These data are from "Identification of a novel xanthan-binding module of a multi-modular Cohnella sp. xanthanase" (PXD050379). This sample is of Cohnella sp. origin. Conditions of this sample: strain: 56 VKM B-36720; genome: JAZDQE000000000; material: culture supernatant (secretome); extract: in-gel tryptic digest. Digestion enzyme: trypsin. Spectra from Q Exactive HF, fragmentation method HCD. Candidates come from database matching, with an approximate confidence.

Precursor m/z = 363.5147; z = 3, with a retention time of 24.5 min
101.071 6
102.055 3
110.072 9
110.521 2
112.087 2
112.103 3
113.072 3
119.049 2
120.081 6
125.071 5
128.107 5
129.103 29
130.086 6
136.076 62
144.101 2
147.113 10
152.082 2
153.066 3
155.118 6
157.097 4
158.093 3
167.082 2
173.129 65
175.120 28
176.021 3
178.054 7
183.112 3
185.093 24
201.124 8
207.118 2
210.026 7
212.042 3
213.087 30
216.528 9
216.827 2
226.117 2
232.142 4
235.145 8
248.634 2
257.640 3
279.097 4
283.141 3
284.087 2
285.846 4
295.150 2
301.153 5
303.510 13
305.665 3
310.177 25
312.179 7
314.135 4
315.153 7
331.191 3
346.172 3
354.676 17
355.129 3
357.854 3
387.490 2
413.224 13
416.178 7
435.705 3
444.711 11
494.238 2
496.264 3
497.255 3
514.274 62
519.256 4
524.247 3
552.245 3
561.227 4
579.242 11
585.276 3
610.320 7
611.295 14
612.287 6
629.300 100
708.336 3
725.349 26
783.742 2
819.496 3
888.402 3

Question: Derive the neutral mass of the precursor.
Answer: That works out to 1087.522 Da: (m/z − 1.00728) × 3.

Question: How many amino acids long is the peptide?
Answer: 9 residues.

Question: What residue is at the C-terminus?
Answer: Residue: lysine (K).

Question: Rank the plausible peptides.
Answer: TVYDGKDYK, very strong, 99%

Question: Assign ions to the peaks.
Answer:
ion	m/z
y1	147.113
y2	310.177
y5	610.320
y5++	305.665
y6	725.349
y7	888.402
y7++	444.711
y8++	494.238
b2	201.124
y1-H2O	129.103
y1-NH3	130.086
y7-H2O++	435.705
b2-H2O	183.112
b3-H2O	346.172
a2	173.129
DGK internal	301.153
DGKD internal	416.178
Imm-Y	136.076

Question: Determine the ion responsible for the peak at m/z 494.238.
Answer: m/z 494.238 is due to y8++, that is, the last 8 residues (VYDGKDYK), charge 2+.

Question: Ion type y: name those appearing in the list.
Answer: y1, y2, y5, y6, y7 and y8.

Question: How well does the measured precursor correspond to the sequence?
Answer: By calculation the m/z is 363.5135, which means an error of +3.4 ppm.

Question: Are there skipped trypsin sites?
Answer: 1 missed: after K6.